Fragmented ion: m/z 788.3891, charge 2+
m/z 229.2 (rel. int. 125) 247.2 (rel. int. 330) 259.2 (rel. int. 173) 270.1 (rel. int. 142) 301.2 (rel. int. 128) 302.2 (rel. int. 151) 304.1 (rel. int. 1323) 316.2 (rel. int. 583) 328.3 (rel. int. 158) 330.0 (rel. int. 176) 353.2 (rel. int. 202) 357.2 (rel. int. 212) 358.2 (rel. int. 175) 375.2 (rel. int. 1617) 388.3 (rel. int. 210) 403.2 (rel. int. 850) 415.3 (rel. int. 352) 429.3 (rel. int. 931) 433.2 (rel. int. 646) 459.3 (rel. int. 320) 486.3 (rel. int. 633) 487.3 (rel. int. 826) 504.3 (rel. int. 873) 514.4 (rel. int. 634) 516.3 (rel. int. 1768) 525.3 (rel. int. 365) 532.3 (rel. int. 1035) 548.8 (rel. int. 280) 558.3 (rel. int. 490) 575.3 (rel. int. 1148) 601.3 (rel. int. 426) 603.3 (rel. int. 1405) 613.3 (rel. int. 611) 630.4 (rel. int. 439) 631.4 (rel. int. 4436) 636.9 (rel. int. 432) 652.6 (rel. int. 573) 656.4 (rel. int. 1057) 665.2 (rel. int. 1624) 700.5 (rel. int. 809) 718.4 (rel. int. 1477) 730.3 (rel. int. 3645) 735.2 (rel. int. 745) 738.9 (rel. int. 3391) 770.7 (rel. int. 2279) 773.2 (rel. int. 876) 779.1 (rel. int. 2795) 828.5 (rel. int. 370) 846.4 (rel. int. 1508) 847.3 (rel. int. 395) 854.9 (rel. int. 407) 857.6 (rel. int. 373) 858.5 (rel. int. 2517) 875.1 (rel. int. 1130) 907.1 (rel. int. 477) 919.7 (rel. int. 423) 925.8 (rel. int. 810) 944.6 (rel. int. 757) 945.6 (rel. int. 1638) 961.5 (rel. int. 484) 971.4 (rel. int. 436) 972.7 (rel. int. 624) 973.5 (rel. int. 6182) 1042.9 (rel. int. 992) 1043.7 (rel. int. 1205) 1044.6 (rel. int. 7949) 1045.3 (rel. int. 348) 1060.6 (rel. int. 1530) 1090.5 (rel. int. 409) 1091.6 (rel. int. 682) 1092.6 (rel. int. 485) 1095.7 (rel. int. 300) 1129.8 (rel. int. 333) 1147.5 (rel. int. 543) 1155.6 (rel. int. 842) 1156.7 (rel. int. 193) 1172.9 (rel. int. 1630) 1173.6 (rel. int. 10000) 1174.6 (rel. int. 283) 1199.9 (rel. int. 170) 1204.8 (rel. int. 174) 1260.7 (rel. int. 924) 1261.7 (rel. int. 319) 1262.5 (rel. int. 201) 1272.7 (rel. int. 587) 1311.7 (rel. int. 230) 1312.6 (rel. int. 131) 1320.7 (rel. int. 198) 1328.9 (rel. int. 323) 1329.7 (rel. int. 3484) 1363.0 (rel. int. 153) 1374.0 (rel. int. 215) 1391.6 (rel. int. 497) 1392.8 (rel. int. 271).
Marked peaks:
mz,ion
316.2,y2 +MR[Label:13C(6)15N(4)]
429.3,y3 +L
516.3,y4 +S
631.4,y5 +D
730.3,y6 +V
858.5,y7 +Q
973.5,y8 +D
487.3,y8^2
1044.6,y9 +A
1173.6,y10 +E
1272.7,y11 +V
636.9,y11^2
1329.7,y12 +G
738.9,y13^2 +F
247.2,b2 +VF
304.1,b3 +G
403.2,b4 +V
532.3,b5 +E
603.3,b6 +A
718.4,b7 +D
846.4,b8 +Q
945.6,b9 +V
1060.6,b10 +D
1147.5,b11 +S
1260.7,b12 +L
1391.6,b13 +M
613.3,y5-18
1155.6,y10-18
1311.7,y12-18
656.4,y12-18^2
229.2,b2-18
514.4,b5-18
700.5,b7-18
828.5,b8-18
375.2,a4
504.3,a5
575.3,a6
847.3,b8 13C
1156.7,y10-18 13C
1174.6,y10 13C
1261.7,b12 13C
1392.8,b13 13C
Leading candidate: VFGVEADQVDSLMR[Label:13C(6)15N(4)]
Probability correct: 99%
Modified residues: a heavy SILAC label on R14 | Theoretical neutral mass: 1574.7638 Da | Explained intensity: 71% | Bond coverage: 13 of 13 | Protein match: DNA polymerase I (polA, A0A0H3K8Y7) | Protein's organism: Staphylococcus aureus | Neutral mass: 1574.764 Da

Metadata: The sample was sourced from Staphylococcus aureus subsp. aureus str. Newman. Experimental condition: strain: Newman; material: cells; medium: chemically defined medium without methionine; treatment: methionine addition after methionine deprivation; dose: 10 mM methionine. Enzyme: trypsin. Fragment masses are of low resolution, good to about 0.5 m/z.